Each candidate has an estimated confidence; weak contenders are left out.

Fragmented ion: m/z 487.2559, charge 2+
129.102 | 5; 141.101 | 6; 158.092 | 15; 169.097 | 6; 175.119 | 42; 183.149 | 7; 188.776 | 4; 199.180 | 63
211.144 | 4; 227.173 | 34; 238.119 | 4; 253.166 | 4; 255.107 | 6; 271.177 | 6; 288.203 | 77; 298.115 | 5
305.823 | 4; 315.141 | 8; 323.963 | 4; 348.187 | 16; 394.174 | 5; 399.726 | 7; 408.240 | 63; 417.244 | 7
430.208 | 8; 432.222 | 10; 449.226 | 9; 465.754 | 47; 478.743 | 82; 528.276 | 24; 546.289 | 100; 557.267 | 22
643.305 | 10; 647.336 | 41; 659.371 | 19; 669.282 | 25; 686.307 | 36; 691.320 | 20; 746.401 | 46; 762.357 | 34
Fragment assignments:
mz,ion
175.119,y1
288.203,y2
417.244,y3
546.289,y4
659.371,y5
408.240,y6 2+
315.141,b2
557.267,b4
686.307,b5
158.092,y1-NH3
271.177,y2-NH3
528.276,y4-H2O
399.726,y6-NH3 2+
298.115,b2-NH3
669.282,b5-NH3
478.743,precursor-NH3 2+
Interpretation: (+43.01)-DRIEEIR
How sure: 85%
Modifications: carbamylation on the N-terminus
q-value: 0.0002

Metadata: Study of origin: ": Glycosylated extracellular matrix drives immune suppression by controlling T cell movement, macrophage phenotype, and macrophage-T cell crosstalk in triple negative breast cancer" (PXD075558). Sample origin: Homo sapiens. Enzyme: trypsin. The experiment used Q Exactive as its mass spectrometer.